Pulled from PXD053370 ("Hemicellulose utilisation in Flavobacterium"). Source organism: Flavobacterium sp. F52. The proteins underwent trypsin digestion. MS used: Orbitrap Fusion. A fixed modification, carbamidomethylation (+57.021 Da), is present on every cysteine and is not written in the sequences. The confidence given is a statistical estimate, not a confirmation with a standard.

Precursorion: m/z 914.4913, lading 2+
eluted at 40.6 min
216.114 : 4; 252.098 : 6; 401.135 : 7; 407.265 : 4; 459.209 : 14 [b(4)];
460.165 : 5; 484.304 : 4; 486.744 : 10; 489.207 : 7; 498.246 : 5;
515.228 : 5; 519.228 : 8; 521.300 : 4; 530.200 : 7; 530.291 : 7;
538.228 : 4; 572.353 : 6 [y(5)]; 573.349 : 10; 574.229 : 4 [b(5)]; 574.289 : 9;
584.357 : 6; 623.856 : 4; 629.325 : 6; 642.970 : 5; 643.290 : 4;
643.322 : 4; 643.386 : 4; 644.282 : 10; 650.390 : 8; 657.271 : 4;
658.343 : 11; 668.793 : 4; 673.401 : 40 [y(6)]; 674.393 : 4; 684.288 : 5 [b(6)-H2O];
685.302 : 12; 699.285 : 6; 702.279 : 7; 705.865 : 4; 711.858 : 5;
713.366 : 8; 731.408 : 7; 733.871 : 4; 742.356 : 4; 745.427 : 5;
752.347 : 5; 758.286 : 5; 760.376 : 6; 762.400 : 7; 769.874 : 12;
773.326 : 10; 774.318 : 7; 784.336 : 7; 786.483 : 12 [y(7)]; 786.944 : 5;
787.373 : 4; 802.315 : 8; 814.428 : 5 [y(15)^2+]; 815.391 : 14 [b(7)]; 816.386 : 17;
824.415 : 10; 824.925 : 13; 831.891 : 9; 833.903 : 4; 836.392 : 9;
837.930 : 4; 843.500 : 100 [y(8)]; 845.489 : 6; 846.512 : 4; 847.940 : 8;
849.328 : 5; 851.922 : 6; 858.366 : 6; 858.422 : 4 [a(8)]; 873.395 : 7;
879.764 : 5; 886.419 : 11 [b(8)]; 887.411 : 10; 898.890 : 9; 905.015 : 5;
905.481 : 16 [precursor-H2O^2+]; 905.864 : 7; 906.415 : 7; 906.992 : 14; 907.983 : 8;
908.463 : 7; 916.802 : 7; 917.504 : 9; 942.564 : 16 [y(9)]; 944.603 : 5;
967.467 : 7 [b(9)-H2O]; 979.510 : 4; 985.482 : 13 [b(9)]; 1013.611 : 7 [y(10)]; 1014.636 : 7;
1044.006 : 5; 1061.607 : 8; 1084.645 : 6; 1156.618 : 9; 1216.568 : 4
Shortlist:
1. LSEEDQLAVGITQGLVR - 0.99
Modified residues: none
Monoisotopic mass: 1826.9738 Da
Error: -3.1 ppm
Explained intensity: 33%
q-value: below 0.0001
Protein: O-succinylhomoserine sulfhydrylase (metZ, A0AAC9D0M1)
Residues whose order the peaks leave open: L1-S2, Q6-L7, Q13-R17